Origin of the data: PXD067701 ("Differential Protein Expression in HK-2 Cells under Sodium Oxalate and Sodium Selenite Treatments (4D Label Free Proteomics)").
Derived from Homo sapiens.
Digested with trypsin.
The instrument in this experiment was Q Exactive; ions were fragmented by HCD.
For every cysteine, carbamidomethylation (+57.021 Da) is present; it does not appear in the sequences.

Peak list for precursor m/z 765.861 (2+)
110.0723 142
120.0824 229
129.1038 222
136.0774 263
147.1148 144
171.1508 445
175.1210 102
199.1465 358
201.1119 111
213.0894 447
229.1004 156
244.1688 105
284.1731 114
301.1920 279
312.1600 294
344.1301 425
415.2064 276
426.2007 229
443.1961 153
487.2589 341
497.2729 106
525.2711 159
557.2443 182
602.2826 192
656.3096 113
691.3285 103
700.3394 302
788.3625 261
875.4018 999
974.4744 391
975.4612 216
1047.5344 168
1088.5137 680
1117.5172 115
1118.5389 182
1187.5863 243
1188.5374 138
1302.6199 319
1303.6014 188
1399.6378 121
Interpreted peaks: y1 = 147.1148, y2 = 244.1688, y3 = 301.1920, y5 = 487.2589, y6 = 602.2826, y7 = 788.3625, y8 = 875.4018, y9 = 974.4744, y10 = 1088.5137, y11 = 1187.5863, y12 = 1302.6199, y13 = 1399.6378, y13^2+ = 700.3394, b2 = 229.1004, b3 = 344.1301, b4 = 443.1961, b5 = 557.2443, b6 = 656.3096, y1-H2O = 129.1038, y13-H2O^2+ = 691.3285, a2 = 201.1119, a4 = 415.2064, internal-PD = 213.0894, internal-PDV = 312.1600, internal-PDVN = 426.2007, internal-PDVNV = 525.2711
Likeliest peptide: MPDVNVSWDGEGPK
Confidence: 0.99
Modified residues: none
Molecular formula: C66H99N17O23S
Calculated monoisotopic mass: 1529.6820 Da
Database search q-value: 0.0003
Protein match: Pyruvate dehydrogenase protein X component, mitochondrial (PDHX, O00330)
Protein positions: 343-356
Organism: Homo sapiens
Precursor neutral mass: 1529.707 Da